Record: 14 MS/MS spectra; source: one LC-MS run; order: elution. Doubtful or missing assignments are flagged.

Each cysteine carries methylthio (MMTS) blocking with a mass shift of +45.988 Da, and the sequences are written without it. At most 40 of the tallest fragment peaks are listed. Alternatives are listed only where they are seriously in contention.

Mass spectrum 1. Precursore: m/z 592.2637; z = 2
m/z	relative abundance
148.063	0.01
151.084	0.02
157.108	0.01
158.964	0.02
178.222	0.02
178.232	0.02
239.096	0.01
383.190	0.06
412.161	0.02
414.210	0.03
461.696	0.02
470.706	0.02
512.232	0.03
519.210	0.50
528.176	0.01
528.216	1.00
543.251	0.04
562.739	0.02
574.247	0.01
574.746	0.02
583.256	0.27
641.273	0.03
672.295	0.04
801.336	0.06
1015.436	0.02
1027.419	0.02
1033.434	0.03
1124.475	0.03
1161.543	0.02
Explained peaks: [(383.19, "y3 +VD(+21.98)K"), (512.23, "y4 +E"), (641.27, "y5 +E"), (1027.42, "y8 +QEE"), (414.21, "b3 +RQE"), (543.25, "b4 +E"), (672.30, "b5 +E"), (801.34, "b6 +E"), (519.21, "b8^2+ +VD(+21.98)"), (583.26, "precursor-H2O^2+")]
Peptide call: RQEEEEVDK and a sodium ion in place of a proton (+21.982 Da), position not fixed by the fragments (fairly high, 90%)
Protein match: G protein pathway suppressor 2 (Gps2, Q921N8)
Residues: 30-38
Organism: Mus musculus

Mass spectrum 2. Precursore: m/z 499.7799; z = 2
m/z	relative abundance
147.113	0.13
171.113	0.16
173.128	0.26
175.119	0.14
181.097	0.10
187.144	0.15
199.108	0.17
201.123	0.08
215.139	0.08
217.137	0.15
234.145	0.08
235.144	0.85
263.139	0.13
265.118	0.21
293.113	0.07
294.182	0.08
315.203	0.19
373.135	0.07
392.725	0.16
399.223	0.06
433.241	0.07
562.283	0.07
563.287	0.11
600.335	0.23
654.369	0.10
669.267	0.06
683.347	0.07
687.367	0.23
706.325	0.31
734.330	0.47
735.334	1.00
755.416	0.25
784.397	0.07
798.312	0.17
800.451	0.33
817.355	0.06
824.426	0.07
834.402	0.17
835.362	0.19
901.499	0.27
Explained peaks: [(147.11, "y1 +K"), (315.20, "y3 +PA"), (600.34, "y6 +PST"), (687.37, "y7 +S"), (800.45, "y8 +L"), (901.50, "y9 +T"), (199.11, "b2 +PT"), (399.22, "b4 +LS"), (201.12, "y2-NH3"), (181.10, "b2-H2O"), (294.18, "b3-H2O"), (171.11, "a2")]
Peptide call: PTLSPSTPAK (high, 99%)
Matched intensity: 27%
Protein match: Myb-binding protein 1A (Mybbp1a, Q7TPV4)
Residues: 1250-1259
Organism: Mus musculus

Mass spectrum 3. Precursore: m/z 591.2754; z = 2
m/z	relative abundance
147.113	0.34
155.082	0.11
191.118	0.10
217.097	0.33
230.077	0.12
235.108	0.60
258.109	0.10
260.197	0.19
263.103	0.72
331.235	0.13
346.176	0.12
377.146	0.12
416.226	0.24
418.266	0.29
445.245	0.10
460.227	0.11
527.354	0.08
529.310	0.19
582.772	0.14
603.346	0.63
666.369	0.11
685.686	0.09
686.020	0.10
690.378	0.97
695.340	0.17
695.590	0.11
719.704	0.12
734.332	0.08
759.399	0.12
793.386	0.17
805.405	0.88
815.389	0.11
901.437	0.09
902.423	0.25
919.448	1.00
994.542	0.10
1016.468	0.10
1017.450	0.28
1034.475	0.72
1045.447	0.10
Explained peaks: [(147.11, "y1 +K"), (260.20, "y2 +I"), (331.24, "y3 +A"), (418.27, "y4 +S"), (603.35, "y6 +GQ"), (690.38, "y7 +S"), (805.41, "y8 +N(+0.98)"), (919.45, "y9 +N"), (460.23, "y9^2+"), (1034.48, "y10 +D"), (263.10, "b2 +FD"), (377.15, "b3 +N"), (901.44, "y9-H2O"), (902.42, "y9-NH3"), (1016.47, "y10-H2O"), (1017.45, "y10-NH3"), (235.11, "a2"), (230.08, "internal DN")]
Peptide call: FDNN(+0.98)SGQSAIK (high, 99%)
Matched intensity: 72%
Protein match: Nuclear receptor corepressor 1 (Ncor1, Q60974)
Residues: 1401-1411
Organism: Mus musculus

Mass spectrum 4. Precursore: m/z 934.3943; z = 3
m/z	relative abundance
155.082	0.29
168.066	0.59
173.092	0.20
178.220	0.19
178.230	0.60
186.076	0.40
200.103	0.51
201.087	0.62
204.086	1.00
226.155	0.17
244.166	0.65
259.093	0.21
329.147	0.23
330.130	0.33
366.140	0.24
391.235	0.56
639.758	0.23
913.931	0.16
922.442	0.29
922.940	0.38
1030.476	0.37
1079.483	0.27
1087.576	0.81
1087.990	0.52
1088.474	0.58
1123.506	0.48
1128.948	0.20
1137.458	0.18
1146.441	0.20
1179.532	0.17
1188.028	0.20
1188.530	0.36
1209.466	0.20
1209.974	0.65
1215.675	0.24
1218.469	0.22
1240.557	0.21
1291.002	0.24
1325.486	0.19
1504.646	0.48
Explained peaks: [(244.17, "y2 +PK"), (391.24, "y3 +F"), (1087.58, "y9"), (1215.68, "y10 +K"), (200.10, "b3 +GAA"), (329.15, "b4 +E"), (226.16, "y2-H2O"), (922.44, "y16-H3PO4^2+"), (1030.48, "y18-H3PO4^2+"), (1087.99, "y19-H3PO4^2+"), (1123.51, "y20-H3PO4^2+"), (1188.03, "y21-H3PO4^2+"), (330.13, "internal AEE"), (922.94, "y16-H3PO4^2+ isotope"), (1188.53, "y21-H3PO4^2+ isotope")]
Peptide call: GAAEEADSEDS(+79.97)DAEEKPVKQEDFPK (medium, 80%)

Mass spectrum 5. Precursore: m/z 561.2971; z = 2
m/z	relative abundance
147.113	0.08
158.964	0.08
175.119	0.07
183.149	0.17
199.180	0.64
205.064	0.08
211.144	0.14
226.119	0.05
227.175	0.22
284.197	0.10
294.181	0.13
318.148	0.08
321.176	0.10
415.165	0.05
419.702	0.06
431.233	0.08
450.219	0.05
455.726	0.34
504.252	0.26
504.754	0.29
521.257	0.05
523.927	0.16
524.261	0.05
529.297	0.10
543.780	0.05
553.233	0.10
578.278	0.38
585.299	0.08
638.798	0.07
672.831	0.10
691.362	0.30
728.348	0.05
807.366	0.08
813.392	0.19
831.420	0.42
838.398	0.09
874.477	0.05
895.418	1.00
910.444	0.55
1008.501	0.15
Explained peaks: [(147.11, "y1 +K"), (321.18, "y3 +SS"), (450.22, "y4 +E"), (521.26, "y5 +A"), (578.28, "y6 +G"), (691.36, "y7 +L"), (838.40, "y8 +M(+15.99)"), (419.70, "y8^2+"), (895.42, "y9 +G"), (1008.50, "y10 +L"), (504.75, "y10^2+"), (227.18, "b2 +LL"), (284.20, "b3 +G"), (431.23, "b4 +M(+15.99)"), (831.42, "y9-CH4SO"), (199.18, "a2"), (529.30, "precursor-CH4SO^2+"), (205.06, "internal GM(+15.99)"), (318.15, "internal LGM(+15.99)")]
Peptide call: LLGM(+15.99)LGAESSK (high, 99%)
Matched intensity: 60%
Protein match: DNA topoisomerase 2-alpha (Top2a, Q01320)
Residues: 1036-1046
Organism: Mus musculus

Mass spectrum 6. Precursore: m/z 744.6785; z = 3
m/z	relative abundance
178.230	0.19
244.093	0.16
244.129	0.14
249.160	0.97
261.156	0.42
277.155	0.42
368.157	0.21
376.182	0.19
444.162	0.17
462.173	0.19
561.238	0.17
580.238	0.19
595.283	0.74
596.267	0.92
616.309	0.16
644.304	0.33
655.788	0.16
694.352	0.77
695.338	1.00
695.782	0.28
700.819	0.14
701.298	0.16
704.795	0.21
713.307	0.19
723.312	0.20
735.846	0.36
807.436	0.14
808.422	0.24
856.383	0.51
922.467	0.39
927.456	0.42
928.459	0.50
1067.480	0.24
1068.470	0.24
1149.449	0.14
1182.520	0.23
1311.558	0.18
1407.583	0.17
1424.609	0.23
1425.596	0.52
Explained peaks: [(261.16, "y2 +NK"), (376.18, "y3 +N(+0.98)"), (596.27, "y5 +GY"), (695.34, "y6 +V"), (808.42, "y7 +I"), (922.47, "y8 +N"), (277.16, "b2 +YL"), (644.30, "b5 +TEH"), (856.38, "b7 +PD"), (1067.48, "b9 +PN"), (655.79, "b11^2+ +NE"), (1424.61, "b12 +N"), (244.13, "y2-NH3"), (1407.58, "b12-NH3"), (249.16, "a2"), (616.31, "a5"), (244.09, "internal NE"), (368.16, "internal TEH")]
Peptide call: YLTEHPDPNNENIVGYN(+0.98)NK (fairly high, 95%)
Matched intensity: 52%
Protein match: Pre-mRNA-processing-splicing factor 8 (Prpf8, Q99PV0)
Residues: 1113-1131
Organism: Mus musculus

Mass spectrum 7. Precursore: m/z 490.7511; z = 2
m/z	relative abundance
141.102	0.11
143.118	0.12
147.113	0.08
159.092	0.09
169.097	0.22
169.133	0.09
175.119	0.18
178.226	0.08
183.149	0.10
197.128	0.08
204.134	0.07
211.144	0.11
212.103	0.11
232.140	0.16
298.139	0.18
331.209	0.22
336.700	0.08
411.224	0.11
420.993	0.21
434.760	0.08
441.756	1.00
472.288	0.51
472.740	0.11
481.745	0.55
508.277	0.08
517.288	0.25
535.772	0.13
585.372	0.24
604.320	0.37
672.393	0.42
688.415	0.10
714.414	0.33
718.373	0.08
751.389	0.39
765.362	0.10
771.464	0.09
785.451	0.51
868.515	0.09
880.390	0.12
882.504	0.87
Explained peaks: [(175.12, "y1 +R"), (232.14, "y2 +G"), (331.21, "y3 +V"), (517.29, "y4 +W"), (604.32, "y5 +S"), (751.39, "y6 +F"), (212.10, "b2-H2O"), (481.75, "precursor-H2O^2+"), (159.09, "imm(W)")]
Peptide call: QTFSWVGR (high, 99%)
Matched intensity: 26%
Protein match: Origin recognition complex subunit 1 (Orc1, Q9Z1N2)
Residues: 12-19
Organism: Mus musculus

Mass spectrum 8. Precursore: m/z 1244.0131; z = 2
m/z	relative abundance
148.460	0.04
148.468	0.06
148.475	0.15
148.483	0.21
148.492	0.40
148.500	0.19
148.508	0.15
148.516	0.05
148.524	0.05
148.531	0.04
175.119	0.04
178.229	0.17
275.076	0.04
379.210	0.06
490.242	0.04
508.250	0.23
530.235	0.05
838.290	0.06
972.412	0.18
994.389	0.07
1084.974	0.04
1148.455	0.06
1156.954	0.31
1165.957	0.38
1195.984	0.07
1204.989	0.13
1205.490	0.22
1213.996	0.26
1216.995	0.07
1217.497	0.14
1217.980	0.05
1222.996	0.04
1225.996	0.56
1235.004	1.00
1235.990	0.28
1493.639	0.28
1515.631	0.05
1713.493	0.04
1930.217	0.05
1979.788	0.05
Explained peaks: [(175.12, "y1 +R"), (379.21, "y3 +FG"), (508.25, "y4 +E"), (994.39, "y8"), (1493.64, "b12"), (1979.79, "b16"), (1156.95, "b19^2+ +EFG"), (490.24, "y4-H2O"), (1148.46, "b19-NH3^2+"), (1235.00, "precursor-H2O^2+")]
Peptide call: ENVEYIEREESDGEYDEFGR with a sodium ion in place of a proton (+21.982 Da) (unlocalised) (low, 40%)

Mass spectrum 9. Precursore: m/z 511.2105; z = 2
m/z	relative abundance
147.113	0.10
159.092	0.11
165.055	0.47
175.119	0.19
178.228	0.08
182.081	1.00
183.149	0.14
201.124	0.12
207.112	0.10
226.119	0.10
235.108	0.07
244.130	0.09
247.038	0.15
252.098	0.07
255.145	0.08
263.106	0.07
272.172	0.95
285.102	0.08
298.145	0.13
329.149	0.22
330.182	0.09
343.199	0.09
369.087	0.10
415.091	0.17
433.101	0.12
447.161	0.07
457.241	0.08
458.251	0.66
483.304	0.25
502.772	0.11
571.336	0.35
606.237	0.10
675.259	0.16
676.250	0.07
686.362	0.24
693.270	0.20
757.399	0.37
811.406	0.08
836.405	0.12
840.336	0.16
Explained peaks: [(182.08, "y1 +Y"), (329.15, "y2 +F"), (244.13, "b2 +DK"), (343.20, "b3 +V"), (457.24, "b4 +N"), (606.24, "b5 +C"), (693.27, "b6 +S"), (840.34, "b7 +F"), (226.12, "b2-H2O"), (675.26, "b6-H2O"), (676.25, "b6-NH3")]
Peptide call: DKVNCSFY (high, 99%)
Matched intensity: 29%

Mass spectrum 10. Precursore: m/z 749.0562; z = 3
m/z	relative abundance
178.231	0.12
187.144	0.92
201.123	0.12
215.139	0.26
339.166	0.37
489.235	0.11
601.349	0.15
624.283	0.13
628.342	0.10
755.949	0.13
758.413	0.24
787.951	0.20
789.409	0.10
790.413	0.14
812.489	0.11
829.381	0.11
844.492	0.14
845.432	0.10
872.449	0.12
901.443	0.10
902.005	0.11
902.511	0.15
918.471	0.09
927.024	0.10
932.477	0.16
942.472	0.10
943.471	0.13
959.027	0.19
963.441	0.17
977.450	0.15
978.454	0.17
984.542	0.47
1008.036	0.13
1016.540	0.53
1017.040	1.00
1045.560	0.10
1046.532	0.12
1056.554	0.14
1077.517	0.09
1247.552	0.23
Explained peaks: nothing assigned
Peptide call: none found

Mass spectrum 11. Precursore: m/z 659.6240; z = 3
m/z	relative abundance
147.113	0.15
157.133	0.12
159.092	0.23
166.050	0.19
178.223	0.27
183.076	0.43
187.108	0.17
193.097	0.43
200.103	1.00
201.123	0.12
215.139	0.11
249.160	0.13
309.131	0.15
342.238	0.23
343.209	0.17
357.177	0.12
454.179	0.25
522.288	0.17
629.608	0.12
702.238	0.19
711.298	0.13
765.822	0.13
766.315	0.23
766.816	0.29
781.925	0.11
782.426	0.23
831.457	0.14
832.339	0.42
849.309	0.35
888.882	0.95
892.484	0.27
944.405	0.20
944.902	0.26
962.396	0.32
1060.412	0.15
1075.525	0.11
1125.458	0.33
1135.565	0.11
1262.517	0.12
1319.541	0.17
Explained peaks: [(147.11, "y1 +K"), (454.18, "y4 +CGT"), (702.24, "y6 +CV"), (849.31, "y7 +F"), (962.40, "y8 +L"), (1125.46, "y9 +Y"), (1262.52, "y10 +H"), (1319.54, "y11 +G"), (832.34, "y14^2+ +DQT"), (888.88, "y15^2+ +L"), (200.10, "b2 +AQ"), (765.82, "y13-H2O^2+"), (766.32, "y13-NH3^2+"), (183.08, "b2-NH3"), (357.18, "internal QLD"), (766.82, "y13-NH3^2+ isotope")]
Peptide call: AQLDQTGHYLFCVCGTK selected as M+1 (high, 99%)
Matched intensity: 56%
Protein match: Transducin beta-like protein 3 (Tbl3, Q8C4J7)
Residues: 30-46
Organism: Mus musculus

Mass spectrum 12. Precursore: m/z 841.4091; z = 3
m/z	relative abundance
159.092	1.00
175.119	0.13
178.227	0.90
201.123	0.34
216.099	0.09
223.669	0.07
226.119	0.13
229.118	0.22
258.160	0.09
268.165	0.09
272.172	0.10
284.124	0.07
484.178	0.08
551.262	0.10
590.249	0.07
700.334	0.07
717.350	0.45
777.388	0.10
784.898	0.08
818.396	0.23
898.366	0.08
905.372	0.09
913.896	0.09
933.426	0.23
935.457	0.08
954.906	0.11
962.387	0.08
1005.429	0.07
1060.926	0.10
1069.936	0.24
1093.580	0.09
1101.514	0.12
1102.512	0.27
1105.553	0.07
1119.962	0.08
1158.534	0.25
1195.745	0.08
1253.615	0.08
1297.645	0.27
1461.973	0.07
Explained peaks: [(175.12, "y1 +R"), (717.35, "y7"), (818.40, "y8 +T"), (933.43, "y9 +D"), (1101.51, "y11 +PA"), (551.26, "y11^2+"), (1158.53, "y12 +G"), (229.12, "b2 +DI"), (700.33, "y7-NH3"), (1253.62, "y13-H2O"), (590.25, "b5-H2O"), (201.12, "a2"), (226.12, "internal GPA"), (268.17, "internal LGP"), (284.12, "internal PAD"), (1102.51, "y11 isotope")]
Peptide call: DIESYVLATNSGLGPADTPTDAASR selected as M+1 (fairly high, 90%)
Matched intensity: 41%
Protein match: Ras-responsive element-binding protein 1 (Rreb1, Q3UH06)
Residues: 818-842
Organism: Mus musculus

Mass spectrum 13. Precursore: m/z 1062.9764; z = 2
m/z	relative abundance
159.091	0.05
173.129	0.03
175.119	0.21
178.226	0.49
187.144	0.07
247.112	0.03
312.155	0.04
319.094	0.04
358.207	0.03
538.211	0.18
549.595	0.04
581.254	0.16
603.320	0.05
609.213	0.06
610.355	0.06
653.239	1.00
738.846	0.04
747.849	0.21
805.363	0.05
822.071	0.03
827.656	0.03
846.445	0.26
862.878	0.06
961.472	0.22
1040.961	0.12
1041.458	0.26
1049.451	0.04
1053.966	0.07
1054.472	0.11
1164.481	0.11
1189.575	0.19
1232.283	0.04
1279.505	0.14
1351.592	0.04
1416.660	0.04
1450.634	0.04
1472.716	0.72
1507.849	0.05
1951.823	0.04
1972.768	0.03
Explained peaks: [(175.12, "y1 +R"), (603.32, "y4 +WIE"), (846.45, "y7 +TAA"), (961.47, "y8 +D"), (1189.58, "y10 +LD"), (1472.72, "y12 +PW"), (538.21, "b5"), (653.24, "b6 +D"), (1049.45, "b9 +PWL"), (1164.48, "b10 +D"), (1279.51, "b11 +D"), (187.14, "a2"), (1053.97, "precursor-H2O^2+"), (1054.47, "precursor-NH3^2+"), (159.09, "imm(W)")]
Peptide call: TLGEDDPWLDDTAAWIER with a sodium ion in place of a proton (+21.982 Da); the site is not settled (low, 40%)

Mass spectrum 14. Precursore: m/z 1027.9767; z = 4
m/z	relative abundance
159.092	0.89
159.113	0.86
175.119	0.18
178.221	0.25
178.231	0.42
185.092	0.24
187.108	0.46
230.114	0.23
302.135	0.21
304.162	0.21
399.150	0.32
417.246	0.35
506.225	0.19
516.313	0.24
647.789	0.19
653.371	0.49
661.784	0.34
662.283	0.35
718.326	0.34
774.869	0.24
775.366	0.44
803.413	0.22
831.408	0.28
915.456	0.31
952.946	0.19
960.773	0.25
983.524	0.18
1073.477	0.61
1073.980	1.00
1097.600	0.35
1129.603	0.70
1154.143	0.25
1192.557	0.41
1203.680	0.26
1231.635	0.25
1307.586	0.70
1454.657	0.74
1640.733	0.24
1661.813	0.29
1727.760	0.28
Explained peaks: [(175.12, "y1 +R"), (304.16, "y2 +E"), (417.25, "y3 +I"), (516.31, "y4 +V"), (653.37, "y5 +H"), (915.46, "y7 +CI"), (1192.56, "y9 +YN"), (1307.59, "y10 +D"), (1454.66, "y11 +F"), (1640.73, "y12 +W"), (1727.76, "y13 +S"), (1073.48, "y17^2+"), (187.11, "b2 +SV"), (302.14, "b3 +D"), (159.11, "a2"), (185.09, "internal PS"), (230.11, "internal QT"), (399.15, "internal DPGE"), (506.23, "internal PSYAS"), (159.09, "imm(W)"), (1073.98, "y17^2+ isotope")]
Peptide call: SVDPGEDNVTEQTNHIIIPSYASWFDYNCIHVIER selected as M+1 (fairly high, 85%)
Matched intensity: 61%
Protein match: SWI/SNF complex subunit SMARCC1 (Smarcc1, P97496)
Residues: 433-467
Organism: Mus musculus

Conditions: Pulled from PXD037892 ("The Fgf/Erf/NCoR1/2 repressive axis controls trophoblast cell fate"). This one is from Mus musculus. Sample conditions: strain: TSGFP trophoblast stem cell line; material: trophoblast stem cells; genotype: Tbl1x-3xFlag overexpression; treatment: PD0325901; dose: 3 µM; extract: anti-FLAG co-immunoprecipitation of nuclear extract, on-bead digest; method: Orbitrap Fusion Lumos. Proteolysis was carried out with trypsin. How were the ions fragmented? By HCD.